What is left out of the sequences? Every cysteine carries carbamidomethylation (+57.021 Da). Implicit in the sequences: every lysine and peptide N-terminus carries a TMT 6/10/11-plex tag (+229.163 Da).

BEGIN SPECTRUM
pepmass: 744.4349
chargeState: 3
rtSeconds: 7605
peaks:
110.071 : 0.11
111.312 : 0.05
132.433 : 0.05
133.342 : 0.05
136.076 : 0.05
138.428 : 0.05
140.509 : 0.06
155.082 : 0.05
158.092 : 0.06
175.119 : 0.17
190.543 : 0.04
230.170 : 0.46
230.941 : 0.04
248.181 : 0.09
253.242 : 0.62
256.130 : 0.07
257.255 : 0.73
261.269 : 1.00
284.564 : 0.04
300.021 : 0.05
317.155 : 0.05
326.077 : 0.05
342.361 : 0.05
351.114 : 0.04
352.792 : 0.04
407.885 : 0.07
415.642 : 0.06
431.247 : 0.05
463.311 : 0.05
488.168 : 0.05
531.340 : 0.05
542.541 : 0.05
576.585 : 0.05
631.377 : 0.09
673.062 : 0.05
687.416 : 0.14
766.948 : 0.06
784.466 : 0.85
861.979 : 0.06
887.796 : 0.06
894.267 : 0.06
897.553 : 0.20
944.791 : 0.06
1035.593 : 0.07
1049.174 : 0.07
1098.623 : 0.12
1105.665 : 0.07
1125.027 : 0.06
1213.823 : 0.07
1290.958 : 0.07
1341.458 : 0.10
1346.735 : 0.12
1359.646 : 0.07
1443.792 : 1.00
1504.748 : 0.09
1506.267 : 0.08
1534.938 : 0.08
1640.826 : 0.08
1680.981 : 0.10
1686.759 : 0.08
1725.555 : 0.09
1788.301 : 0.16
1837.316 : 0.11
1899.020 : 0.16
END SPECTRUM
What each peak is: {"158.092": "y1-NH3", "175.119": "y1", "230.170": "tag ion", "256.130": "int PGT", "431.247": "b2", "687.416": "y6", "784.466": "y7", "897.553": "y8", "1098.623": "y10", "1346.735": "y12", "1443.792": "y13"}
Ranking:
* NSKPTFSNLPGTIQLR - confident
Chemical formula: C94[13C]8H169N25[15N]2O28 | Theoretical neutral mass: 2230.2839 Da | Precursor error: -0.5 ppm | Matched intensity: 36% | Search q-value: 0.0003 | Order not fixed by the main ion series: N1-S2, T5-F6, S7-N8, G11-L15

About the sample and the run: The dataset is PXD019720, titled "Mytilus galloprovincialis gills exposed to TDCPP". The biological source of the sample is Mytilus galloprovincialis. Protein digestion was performed with trypsin. Data were collected on LTQ Orbitrap Elite.